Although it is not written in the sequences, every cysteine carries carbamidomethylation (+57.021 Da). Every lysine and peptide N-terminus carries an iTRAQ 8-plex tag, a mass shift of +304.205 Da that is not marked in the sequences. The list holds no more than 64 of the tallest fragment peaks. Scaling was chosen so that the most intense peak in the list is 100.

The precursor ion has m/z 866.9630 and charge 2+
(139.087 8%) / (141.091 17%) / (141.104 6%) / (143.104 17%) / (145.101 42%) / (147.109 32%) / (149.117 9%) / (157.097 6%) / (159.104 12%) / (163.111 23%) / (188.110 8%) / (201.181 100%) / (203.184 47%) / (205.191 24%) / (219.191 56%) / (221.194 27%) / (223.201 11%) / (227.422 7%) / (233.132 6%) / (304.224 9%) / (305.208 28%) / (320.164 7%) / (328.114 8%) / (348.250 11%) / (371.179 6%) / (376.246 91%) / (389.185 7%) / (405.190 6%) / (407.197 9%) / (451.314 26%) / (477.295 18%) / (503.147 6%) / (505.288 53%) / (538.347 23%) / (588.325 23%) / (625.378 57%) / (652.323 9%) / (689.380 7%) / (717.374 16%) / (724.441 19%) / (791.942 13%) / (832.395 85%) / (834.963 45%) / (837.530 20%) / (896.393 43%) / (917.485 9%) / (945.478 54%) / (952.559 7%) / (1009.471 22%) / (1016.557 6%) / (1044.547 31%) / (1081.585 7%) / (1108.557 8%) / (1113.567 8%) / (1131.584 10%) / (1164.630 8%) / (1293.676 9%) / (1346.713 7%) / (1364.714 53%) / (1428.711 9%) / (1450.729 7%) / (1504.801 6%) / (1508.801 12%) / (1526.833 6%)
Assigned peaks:
305.21 → intact tag
348.25 → a1
376.25 → b1
451.31 → y1
477.30 → a2
505.29 → b2
538.35 → y2
588.33 → b3-CH4SO
625.38 → y3
652.32 → b3
724.44 → y4
832.40 → b5-CH4SO
834.96 → precursor-CH4SO^2
837.53 → y5
896.39 → b5
945.48 → b6-CH4SO
952.56 → y6
1009.47 → b6
1044.55 → b7-CH4SO
1081.59 → y7
1108.56 → b7
1164.63 → y8-CH4SO
1293.68 → y9-CH4SO
Possible peptides:
* AEM(+15.99)EDLVSSK (prob. 99%)
Calculated mass: 1731.9174 Da | Explained intensity: 50% | Backbone bonds with an ion: 9 of 9 | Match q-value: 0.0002 | Neutral mass: 1731.911 Da | Order not shown by the fragments: none

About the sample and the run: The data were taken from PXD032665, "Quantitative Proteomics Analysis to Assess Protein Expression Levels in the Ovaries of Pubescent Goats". The biological material was derived from Capra hircus. Sample details: strain: Anhui white goat; material: ovary; itraq mix: prepubertal and pubertal ovaries. Proteolysis was carried out with trypsin. Analysis was carried out on Q Exactive HF.